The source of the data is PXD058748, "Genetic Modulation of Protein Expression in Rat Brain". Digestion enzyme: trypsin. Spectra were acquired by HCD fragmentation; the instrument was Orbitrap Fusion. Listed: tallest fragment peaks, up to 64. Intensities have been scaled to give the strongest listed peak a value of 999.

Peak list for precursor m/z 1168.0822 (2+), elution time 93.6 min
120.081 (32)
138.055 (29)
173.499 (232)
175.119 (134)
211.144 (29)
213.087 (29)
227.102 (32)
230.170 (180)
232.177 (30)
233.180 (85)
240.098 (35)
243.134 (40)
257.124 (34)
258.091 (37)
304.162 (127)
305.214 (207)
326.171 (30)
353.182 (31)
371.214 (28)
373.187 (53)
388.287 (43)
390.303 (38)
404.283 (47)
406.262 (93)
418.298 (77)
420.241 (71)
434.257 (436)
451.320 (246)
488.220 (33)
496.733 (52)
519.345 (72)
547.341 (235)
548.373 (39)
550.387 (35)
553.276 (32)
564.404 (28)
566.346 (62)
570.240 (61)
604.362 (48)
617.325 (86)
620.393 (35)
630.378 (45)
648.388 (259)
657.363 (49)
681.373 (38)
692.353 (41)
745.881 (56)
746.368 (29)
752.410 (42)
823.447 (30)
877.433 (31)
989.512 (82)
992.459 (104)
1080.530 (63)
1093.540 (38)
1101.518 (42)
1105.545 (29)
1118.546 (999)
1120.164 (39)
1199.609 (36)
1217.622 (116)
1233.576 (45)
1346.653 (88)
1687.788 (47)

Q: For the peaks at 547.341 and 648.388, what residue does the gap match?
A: The residue matching the gap of 101.047 is threonine (T), residue mass 101.048.

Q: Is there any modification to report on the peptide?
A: Yes, a TMTpro tag on the N-terminus.

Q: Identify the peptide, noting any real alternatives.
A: [+304.2071]-EITPEDLDPFQEALEER (confidence 99%)

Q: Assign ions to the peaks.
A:
- 120.08: imm(F)
- 175.12: y1
- 213.09: internal DP
- 227.10: internal PE
- 243.13: internal LE
- 304.16: y2
- 305.21: tag ion
- 326.17: internal LDP
- 373.19: internal PFQ
- 406.26: a1
- 434.26: b1
- 519.35: a2
- 547.34: b2
- 570.24: internal PEDLD
- 617.33: y5
- 620.39: a3
- 630.38: b3-18
- 648.39: b3
- 746.37: y6
- 989.51: b6
- 1101.52: y9-17
- 1118.55: y9
- 1199.61: b8-18
- 1217.62: b8
- 1233.58: y10
- 1346.65: y11
- 1687.79: y14

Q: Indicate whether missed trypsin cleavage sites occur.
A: No missed sites.

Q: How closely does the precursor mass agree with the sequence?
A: The deviation from the calculated m/z of 1168.0849 is -2.3 ppm.

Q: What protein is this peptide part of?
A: Myelin transcription factor 1-like protein (Myt1l, P70475), residues 837 to 853.